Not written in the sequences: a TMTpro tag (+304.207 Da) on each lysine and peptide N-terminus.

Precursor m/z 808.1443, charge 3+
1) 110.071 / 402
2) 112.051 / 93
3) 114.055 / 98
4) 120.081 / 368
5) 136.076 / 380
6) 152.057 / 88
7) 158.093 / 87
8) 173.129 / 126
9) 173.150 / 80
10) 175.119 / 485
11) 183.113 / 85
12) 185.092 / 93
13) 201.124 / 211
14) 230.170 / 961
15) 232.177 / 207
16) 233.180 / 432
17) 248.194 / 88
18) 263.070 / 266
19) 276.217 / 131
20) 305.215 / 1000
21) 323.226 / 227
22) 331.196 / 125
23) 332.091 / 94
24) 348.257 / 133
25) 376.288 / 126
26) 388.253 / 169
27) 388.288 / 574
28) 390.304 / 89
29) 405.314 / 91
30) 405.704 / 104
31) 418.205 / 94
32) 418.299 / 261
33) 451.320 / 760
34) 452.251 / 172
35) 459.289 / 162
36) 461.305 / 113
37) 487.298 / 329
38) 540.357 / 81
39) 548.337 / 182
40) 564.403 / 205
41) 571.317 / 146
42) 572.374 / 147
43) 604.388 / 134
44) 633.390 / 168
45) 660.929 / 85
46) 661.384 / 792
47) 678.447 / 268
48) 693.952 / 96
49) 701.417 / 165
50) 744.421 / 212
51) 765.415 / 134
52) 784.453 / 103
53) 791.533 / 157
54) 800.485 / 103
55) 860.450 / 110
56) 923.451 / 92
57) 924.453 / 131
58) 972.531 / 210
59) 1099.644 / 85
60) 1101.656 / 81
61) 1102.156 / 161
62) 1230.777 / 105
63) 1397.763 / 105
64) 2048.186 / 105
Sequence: M(ox)ALEVGDYKINLK (0.99)
PTMs: oxidation on M1; Elemental formula: C91[13C]21H187N19[15N]6O30S; Bond coverage: 7 of 12; Protein: Cadherin-1 (CDH1, P12830); Measured neutral mass: 2421.411 Da
Interpreted peaks:
| m/z | ion |
|---|---|
| 451.32 | y_1 |
| 564.40 | y_2 |
| 678.45 | y_3 |
| 791.53 | y_4 |
| 693.95 | y_6++ |
| 452.25 | b_1 |
| 765.42 | b_4 |
| 459.29 | b_2-CH4SO |
| 572.37 | b_3-CH4SO |
| 701.42 | b_4-CH4SO |
| 800.49 | b_5-CH4SO |
| 972.53 | b_7-CH4SO |
| 136.08 | Y immonium |
| 305.22 | intact tag |

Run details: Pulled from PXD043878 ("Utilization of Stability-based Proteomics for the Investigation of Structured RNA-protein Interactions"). The material is from Homo sapiens. The sample: strain: LNCaP; material: nuclear lysate. Digestion enzyme: trypsin. Instrument and fragmentation method: Orbitrap Exploris 480, HCD.